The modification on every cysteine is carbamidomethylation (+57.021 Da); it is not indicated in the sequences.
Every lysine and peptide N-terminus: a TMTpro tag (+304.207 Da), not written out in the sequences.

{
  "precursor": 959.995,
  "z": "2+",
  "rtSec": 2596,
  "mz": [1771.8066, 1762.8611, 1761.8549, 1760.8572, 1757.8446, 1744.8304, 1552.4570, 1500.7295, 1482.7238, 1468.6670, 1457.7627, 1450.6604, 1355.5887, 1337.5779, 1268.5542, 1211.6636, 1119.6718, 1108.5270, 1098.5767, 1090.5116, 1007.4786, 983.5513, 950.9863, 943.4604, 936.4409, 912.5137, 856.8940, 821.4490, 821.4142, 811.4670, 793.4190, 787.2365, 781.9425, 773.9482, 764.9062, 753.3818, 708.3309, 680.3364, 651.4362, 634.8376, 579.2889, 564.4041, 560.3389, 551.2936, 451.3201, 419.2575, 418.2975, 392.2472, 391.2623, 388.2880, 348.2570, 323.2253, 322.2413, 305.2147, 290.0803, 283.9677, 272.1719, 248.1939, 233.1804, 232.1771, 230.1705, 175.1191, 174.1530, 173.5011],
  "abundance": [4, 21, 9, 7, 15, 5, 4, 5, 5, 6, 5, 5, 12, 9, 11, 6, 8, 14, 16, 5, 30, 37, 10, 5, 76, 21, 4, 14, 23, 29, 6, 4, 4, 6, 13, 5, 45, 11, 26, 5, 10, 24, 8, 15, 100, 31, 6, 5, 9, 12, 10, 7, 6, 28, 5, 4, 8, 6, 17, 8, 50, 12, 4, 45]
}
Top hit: NCELDATCSIK - 99%
Modifications: only the fixed ones
Elemental formula: C67[13C]14H137N17[15N]4O27S2
Theoretical neutral mass: 1917.9785 Da
Explained intensity: 64%
Bonds covered: 10 of 10
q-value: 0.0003
Protein: Coagulation factor IX (F9, P16296)
Species: Rattus norvegicus
Measured neutral mass: 1917.975 Da
Matched peaks:
290.0803  int(CE)
305.2147  tag ion
391.2623  a_1
419.2575  b_1
451.3201  y_1
551.2936  a_2
564.4041  y_2
579.2889  b_2
651.4362  y_3
680.3364  a_3
708.3309  b_3
793.4190  a_4
811.4670  y_4
821.4142  b_4
912.5137  y_5
936.4409  b_5
950.9863  prec-H2O^2
983.5513  y_6
1007.4786  b_6
1090.5116  b_7-H2O
1098.5767  y_7
1108.5270  b_7
1211.6636  y_8
1268.5542  b_8
1337.5779  b_9-H2O
1355.5887  b_9
1450.6604  b_10-H2O
1468.6670  b_10
1482.7238  y_10-H2O
1500.7295  y_10

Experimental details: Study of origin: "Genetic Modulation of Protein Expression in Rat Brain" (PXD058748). The analysed material came from Rattus norvegicus. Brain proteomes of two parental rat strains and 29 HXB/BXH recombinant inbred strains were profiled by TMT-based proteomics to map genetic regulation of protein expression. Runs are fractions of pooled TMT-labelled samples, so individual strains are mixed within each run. Sample conditions: material: whole brain. Proteolysis: trypsin. Instrument and fragmentation method: Orbitrap Fusion, HCD.